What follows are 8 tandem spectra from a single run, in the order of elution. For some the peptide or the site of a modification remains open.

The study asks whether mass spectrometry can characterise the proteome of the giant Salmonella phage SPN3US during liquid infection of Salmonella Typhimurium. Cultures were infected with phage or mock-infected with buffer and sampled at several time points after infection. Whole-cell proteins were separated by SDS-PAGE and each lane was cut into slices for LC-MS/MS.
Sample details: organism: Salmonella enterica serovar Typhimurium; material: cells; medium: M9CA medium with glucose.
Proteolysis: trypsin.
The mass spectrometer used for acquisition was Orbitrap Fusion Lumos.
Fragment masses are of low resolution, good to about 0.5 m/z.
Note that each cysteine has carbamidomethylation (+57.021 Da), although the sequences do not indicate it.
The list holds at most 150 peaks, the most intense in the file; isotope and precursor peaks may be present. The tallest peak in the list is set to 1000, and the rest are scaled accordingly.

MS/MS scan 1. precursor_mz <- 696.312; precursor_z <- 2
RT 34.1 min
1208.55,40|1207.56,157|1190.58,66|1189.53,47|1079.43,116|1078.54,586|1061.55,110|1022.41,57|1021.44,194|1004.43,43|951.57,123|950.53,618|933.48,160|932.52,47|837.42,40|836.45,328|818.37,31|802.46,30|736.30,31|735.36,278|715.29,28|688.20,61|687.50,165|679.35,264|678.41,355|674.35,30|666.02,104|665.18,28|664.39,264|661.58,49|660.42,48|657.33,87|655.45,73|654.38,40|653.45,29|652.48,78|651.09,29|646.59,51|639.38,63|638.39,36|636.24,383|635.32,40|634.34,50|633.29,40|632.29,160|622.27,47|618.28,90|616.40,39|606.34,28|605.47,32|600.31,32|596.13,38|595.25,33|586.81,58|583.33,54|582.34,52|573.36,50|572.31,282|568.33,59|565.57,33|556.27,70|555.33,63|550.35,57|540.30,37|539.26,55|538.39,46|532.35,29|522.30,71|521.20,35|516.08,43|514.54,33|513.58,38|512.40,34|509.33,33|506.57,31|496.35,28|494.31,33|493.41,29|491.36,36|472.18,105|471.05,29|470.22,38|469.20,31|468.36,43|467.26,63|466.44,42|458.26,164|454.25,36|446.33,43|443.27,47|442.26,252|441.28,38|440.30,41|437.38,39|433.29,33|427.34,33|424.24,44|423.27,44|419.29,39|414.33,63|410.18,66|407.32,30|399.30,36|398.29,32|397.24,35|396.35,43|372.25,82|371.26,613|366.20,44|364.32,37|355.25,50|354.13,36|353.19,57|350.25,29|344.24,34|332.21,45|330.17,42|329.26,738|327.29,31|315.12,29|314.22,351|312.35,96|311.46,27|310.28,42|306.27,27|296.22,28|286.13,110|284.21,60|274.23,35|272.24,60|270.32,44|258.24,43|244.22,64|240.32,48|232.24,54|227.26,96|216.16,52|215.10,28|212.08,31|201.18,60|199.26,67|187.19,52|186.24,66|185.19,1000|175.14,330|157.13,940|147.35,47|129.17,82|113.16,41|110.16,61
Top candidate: (+26)-SAEGANTYNEPGR
Posterior probability: 85%
Competing matches: other [15%]
Monoisotopic mass: 1390.6113 Da | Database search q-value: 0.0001
Peak identities:
a2 157.13
y1 175.14
b2 185.19
y2 232.24
a3 286.13
b3-H2O 296.22
b3 314.22
y3 329.26
b4-H2O 353.19
b4 371.26
b4 M+1 372.25
y4-H2O 440.30
b5 442.26
b5 M+1 443.27
y4 458.26
b6-NH3 539.26
y5-NH3 555.33
b6 556.27
y5 572.31
y5 M+1 573.36
b7 657.33
precursor-H2O++ 687.50
y6 735.36
y6 M+1 736.30
b8-H2O 802.46
y7 836.45
y7 M+1 837.42
y8-H2O 932.52
y8-NH3 933.48
y8 950.53
y8 M+1 951.57
y9 1021.44
y9 M+1 1022.41
y10-NH3 1061.55
y10 1078.54
y10 M+1 1079.43
y11-NH3 1190.58
y11 1207.56
y11 M+1 1208.55

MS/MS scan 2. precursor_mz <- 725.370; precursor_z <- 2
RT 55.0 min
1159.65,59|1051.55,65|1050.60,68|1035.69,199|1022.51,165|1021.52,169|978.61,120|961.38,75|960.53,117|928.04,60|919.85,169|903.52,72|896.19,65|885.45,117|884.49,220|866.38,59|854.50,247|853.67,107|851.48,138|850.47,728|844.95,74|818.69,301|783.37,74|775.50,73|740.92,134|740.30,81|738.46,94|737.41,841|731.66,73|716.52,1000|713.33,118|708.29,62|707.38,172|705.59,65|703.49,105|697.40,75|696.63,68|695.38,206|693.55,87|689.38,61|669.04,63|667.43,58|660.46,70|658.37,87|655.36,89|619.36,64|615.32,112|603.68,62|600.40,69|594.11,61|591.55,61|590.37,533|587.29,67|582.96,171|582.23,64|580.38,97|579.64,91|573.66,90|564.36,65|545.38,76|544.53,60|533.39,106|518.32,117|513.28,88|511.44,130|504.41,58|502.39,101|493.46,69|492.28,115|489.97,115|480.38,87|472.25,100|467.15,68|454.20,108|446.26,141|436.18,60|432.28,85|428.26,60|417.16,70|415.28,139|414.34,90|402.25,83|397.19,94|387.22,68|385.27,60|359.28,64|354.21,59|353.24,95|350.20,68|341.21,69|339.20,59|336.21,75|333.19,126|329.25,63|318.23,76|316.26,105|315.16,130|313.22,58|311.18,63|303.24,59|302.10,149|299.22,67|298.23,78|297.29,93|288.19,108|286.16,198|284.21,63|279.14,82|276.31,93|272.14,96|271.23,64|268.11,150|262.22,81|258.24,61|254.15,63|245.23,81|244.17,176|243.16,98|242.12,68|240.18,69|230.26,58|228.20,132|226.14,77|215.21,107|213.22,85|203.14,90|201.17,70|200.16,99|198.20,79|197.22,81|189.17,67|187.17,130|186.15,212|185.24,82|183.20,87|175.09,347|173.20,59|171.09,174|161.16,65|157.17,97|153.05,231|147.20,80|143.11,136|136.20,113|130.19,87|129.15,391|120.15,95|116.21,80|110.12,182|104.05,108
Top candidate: (ac)-AGDEGKLFGSIGTR
Posterior probability: 70%
Competing matches: other [30%]
Peak identities:
Imm-F 120.15
a2 143.11
b2-H2O 153.05
y1-H2O 157.17
b2 171.09
y1 175.09
b3-H2O 268.11
y2 276.31
b3 286.16
y3-H2O 315.16
y3 333.19
a4 387.22
b4-H2O 397.19
b4 415.28
y4-H2O 428.26
y4 446.26
b5-H2O 454.20
b5 472.25
y9++ 489.97
y10++ 518.32
y5 533.39
b6-H2O 582.23
y11++ 582.96
y6 590.37
y6 M+1 591.55
b6 600.40
b7-H2O 695.38
b7 713.33
precursor-H2O++ 716.52
y7 737.41
y7 M+1 738.46
y8 850.47
y8 M+1 851.48
y9-H2O 960.53
y9-H2O M+1 961.38
y9 978.61
y10 1035.69

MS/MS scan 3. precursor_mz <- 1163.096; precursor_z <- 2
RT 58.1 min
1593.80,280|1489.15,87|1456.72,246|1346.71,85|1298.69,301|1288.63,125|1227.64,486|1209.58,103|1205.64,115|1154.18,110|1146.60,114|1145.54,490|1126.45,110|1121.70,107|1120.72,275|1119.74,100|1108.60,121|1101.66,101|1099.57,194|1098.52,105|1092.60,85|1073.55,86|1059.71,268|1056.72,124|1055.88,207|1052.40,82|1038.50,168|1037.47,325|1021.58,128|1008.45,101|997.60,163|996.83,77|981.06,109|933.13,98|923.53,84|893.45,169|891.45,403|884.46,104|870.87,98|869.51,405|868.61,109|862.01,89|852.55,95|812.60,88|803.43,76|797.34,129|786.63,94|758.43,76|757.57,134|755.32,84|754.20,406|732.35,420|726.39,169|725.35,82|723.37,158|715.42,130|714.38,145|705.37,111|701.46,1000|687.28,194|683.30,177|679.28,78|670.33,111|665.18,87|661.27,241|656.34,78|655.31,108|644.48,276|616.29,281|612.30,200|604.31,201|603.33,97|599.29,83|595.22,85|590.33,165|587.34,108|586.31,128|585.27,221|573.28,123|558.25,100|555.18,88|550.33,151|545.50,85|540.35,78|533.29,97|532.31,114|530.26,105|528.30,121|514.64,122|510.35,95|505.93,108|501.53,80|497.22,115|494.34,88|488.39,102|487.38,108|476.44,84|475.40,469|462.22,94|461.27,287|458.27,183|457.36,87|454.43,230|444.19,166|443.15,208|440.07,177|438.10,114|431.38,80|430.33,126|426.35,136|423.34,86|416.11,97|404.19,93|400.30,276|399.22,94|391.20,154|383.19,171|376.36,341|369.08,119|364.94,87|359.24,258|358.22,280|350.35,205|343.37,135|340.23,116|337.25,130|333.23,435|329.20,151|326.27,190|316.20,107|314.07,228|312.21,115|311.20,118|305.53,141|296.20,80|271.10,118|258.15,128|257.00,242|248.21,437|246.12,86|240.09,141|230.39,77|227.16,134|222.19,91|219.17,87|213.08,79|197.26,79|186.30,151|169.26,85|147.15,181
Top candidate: no confident match

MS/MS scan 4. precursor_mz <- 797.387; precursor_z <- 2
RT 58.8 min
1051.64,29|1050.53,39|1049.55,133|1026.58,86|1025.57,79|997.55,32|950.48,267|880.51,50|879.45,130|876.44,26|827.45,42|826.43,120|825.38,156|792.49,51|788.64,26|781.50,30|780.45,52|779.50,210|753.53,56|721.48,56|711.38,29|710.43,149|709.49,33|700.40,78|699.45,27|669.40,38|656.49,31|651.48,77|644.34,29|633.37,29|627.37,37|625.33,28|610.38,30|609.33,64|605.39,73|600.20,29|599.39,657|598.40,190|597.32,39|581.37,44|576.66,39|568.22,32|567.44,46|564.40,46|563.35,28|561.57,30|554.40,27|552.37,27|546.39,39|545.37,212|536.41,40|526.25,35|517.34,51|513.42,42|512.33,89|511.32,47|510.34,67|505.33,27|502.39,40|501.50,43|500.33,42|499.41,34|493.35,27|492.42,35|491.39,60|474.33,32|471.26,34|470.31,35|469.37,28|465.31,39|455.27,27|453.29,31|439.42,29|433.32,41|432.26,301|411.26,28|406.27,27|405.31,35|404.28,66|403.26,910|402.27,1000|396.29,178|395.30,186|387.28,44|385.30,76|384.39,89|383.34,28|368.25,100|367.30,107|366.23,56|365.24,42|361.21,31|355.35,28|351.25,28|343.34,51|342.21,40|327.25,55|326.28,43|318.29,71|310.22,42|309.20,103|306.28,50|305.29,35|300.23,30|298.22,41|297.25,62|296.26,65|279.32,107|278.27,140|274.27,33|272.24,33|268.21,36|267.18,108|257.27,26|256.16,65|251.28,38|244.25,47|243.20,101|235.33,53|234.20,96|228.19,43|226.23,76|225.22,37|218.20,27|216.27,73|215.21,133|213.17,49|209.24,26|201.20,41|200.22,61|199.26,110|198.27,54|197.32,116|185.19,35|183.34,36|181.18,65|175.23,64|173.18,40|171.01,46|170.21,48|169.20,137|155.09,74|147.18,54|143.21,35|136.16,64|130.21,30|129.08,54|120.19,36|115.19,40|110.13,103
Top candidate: (+26)-AGYNLVASATEGQMR
Posterior probability: 40%
Competing matches: other [60%]
Peak identities:
Imm-Y 136.16
b2 155.09
y1 175.23
b3-H2O 300.23
y2 306.28
b4 432.26
b4 M+1 433.32
a5 517.34
b5 545.37
b5 M+1 546.39
b6-NH3 627.37
b6 644.34
y7 792.49
y8 879.45
y8 M+1 880.51
y9 950.48
y10 1049.55
y10 M+1 1050.53

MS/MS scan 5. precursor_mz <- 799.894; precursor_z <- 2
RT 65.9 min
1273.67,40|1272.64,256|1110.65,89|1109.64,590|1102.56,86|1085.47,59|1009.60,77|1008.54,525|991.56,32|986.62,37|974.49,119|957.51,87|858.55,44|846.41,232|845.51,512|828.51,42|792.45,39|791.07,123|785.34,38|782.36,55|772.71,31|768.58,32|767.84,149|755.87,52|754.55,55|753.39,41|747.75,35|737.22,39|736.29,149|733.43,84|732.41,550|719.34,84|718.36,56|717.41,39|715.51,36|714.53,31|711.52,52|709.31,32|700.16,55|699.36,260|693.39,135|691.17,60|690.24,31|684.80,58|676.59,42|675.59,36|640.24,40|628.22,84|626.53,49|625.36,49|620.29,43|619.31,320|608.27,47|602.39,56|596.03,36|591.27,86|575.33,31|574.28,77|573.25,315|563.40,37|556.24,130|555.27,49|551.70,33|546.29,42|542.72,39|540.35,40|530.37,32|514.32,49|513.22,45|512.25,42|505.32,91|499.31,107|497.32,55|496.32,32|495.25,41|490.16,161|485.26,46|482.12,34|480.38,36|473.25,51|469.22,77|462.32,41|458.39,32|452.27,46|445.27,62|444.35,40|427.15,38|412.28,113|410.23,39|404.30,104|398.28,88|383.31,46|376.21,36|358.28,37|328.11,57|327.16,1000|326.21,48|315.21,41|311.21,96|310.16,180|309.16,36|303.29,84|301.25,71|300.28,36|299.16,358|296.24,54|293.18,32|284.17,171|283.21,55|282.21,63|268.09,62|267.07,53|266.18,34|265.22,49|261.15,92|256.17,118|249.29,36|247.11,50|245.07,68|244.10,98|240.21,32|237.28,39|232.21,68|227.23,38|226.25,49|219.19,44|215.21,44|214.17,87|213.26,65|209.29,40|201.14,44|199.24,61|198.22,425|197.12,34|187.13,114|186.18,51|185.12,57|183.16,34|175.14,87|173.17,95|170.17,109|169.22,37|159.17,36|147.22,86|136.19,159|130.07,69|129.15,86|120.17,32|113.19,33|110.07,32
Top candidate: (+26)-NGEYTYIINTTAGR
Posterior probability: 90%
Competing matches: nothing close
Monoisotopic mass: 1597.7736 Da | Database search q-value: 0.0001
Peak identities:
Imm-Y 136.19
a2 170.17
y1 175.14
b2 198.22
y2-H2O 214.17
y2 232.21
a3 299.16
y3 303.29
b3-H2O 309.16
b3-NH3 310.16
b3 327.16
y4 404.30
b4-NH3 473.25
b4 490.16
y5 505.32
b5-H2O 573.25
b5 591.27
y6 619.31
y6 M+1 620.29
y7 732.41
y7 M+1 733.43
b6-H2O 736.29
precursor-H2O++ 791.07
y8-NH3 828.51
y8 845.51
y8 M+1 846.41
y9-NH3 991.56
y9 1008.54
y9 M+1 1009.60
y10 1109.64
y10 M+1 1110.65
y11 1272.64
y11 M+1 1273.67

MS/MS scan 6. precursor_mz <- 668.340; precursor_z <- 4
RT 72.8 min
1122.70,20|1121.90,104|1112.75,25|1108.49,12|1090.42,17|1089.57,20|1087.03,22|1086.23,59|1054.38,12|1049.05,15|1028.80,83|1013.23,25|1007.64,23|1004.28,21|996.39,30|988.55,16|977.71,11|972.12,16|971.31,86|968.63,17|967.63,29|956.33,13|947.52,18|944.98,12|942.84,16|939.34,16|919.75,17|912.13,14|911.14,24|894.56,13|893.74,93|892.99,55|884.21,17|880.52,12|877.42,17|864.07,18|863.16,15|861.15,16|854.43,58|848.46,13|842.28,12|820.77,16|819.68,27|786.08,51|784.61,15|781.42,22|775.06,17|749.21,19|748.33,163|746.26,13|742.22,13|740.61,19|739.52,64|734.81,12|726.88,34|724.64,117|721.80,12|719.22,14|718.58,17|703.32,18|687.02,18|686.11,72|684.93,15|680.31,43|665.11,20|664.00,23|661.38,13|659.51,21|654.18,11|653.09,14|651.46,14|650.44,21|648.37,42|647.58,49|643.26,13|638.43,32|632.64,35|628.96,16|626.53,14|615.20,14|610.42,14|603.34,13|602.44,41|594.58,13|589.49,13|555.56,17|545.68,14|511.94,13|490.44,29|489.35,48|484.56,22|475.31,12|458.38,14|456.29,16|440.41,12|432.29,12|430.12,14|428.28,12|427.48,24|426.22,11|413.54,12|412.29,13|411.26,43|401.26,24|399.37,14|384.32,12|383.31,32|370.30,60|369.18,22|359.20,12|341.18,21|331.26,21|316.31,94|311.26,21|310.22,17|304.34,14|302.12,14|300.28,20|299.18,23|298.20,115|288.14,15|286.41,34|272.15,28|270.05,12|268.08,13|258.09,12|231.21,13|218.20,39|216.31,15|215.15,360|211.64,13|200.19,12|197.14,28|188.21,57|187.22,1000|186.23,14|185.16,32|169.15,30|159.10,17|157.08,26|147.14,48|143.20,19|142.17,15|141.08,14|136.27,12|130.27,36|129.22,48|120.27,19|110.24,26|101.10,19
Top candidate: TLTIADN(deam)GVGM(ox)NRDEVIDHLGTIAK
Posterior probability: 90%
Competing matches: TLTIADNGVGM(ox)N(deam)RDEVIDHLGTIAK [5%]
Monoisotopic mass: 2669.3330 Da
Peak identities (first sequence):
y1 147.14
a2 187.22
b2-H2O 197.14
b2 215.15
y2 218.20
b3-H2O 298.20
b3 316.31
y3 331.26
y7++ 370.30
b4-H2O 411.26
b4-H2O M+1 412.29
y5 489.35
y6 602.44
y6 M+1 603.34
y20+++ 724.64
y7 739.52
y7 M+1 740.61
y21+++ 748.33
y8 854.43
y16++ 892.99
y9 967.63
y9 M+1 968.63
y18++ 971.31
y19++ 1028.80
y20++ 1086.23
y21++ 1121.90

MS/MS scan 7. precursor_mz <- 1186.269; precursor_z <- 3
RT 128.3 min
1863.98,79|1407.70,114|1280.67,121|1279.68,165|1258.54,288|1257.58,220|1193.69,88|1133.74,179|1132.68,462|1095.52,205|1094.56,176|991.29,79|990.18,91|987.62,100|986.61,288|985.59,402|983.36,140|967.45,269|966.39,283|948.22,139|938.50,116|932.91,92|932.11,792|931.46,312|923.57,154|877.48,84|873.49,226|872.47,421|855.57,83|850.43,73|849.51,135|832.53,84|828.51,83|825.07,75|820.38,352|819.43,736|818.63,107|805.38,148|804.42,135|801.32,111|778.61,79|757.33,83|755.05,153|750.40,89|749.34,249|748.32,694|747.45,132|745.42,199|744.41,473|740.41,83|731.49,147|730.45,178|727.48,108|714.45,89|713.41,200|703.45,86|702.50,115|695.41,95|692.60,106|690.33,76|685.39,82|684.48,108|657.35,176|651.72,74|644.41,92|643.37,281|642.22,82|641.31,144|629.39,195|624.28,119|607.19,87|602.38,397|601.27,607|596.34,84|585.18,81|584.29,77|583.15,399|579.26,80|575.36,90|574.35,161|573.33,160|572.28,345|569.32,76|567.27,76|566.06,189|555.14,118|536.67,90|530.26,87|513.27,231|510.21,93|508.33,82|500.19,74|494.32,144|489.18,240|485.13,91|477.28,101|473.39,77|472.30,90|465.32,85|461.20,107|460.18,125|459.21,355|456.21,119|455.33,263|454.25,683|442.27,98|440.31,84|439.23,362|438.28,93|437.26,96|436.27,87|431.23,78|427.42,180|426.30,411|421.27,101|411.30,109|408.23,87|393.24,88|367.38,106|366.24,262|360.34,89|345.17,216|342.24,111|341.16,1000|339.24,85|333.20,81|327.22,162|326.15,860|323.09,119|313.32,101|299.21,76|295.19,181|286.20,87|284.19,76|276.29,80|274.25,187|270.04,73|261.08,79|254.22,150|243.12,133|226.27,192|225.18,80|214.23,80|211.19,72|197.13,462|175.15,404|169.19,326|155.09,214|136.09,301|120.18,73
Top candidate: (+26)-AGEGIFM(ox)AFQYPVEIPGVSNQFFLQTALNAVR
Posterior probability: 90%
Competing matches: nothing close
Monoisotopic mass: 3555.7861 Da | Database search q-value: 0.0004
Peak identities:
Imm-F 120.18
Imm-Y 136.09
b2 155.09
y1 175.15
y2 274.25
b3 284.19
b4-H2O 323.09
b4 341.16
y3 345.17
y4-NH3 442.27
b5 454.25
b5 M+1 455.33
y4 459.21
y4 M+1 460.18
y5 572.28
y5 M+1 573.33
b6 601.27
y6 643.37
y6 M+1 644.41
y7 744.41
y7 M+1 745.42
b7 748.32
b7 M+1 749.34
b8-H2O 801.32
b8 819.43
b8 M+1 820.38
y8 872.47
y8 M+1 873.49
y17++ 931.46
b9 966.39
y9 985.59
y9 M+1 986.61
b10 1094.56
y10 1132.68
y10 M+1 1133.74
b11 1257.58
y11 1279.68
y11 M+1 1280.67

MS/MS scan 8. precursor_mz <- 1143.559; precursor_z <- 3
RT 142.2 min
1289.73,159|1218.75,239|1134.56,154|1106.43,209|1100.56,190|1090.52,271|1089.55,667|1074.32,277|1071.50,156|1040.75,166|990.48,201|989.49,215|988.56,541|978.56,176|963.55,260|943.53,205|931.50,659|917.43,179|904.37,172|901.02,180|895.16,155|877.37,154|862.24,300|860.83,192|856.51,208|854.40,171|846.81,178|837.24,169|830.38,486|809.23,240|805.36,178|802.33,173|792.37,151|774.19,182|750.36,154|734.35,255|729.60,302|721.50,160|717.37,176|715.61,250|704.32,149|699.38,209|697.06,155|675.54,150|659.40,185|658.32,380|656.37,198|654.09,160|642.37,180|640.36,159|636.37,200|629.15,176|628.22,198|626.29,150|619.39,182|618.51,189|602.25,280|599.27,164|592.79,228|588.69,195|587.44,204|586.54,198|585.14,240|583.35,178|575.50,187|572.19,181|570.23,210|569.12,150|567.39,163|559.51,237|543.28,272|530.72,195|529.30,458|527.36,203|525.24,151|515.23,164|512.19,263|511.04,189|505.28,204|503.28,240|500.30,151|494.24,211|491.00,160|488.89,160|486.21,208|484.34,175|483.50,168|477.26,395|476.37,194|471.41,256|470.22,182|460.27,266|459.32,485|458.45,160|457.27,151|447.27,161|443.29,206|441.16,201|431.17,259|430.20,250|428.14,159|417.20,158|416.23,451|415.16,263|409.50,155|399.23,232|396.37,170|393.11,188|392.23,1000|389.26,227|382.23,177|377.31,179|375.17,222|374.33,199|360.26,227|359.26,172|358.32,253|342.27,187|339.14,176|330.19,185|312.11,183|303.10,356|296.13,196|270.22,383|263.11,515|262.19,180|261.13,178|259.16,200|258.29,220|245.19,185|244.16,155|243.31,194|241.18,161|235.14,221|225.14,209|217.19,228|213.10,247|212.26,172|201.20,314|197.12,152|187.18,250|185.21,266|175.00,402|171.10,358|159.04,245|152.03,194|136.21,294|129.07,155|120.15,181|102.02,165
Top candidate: FDEIPDFVQFAGVLADCTLAETGTTAELLQR as its M+1 isotope
Posterior probability: 60%
Competing matches: FDEIPDFVQFAGVLAN(deam)CTLAETGTTAELLQR as its M+1 isotope [25%]; FDEIPDFVQ(deam)FAGVLANCTLAETGTTAELLQR as its M+1 isotope [5%]
Peak identities (first sequence):
y1 175.00
b2 263.11
y2 303.10
b3 392.23
b3 M+1 393.11
y3-NH3 399.23
y3 416.23
y3 M+1 417.20
b4 505.28
y4 529.30
b5 602.25
y5-H2O 640.36
y5 658.32
y5 M+1 659.40
b6 717.37
y7 830.38
y8 931.50
y9 988.56
y9 M+1 989.49
y10-H2O 1071.50
y10 1089.55
y10 M+1 1090.52
y12 1289.73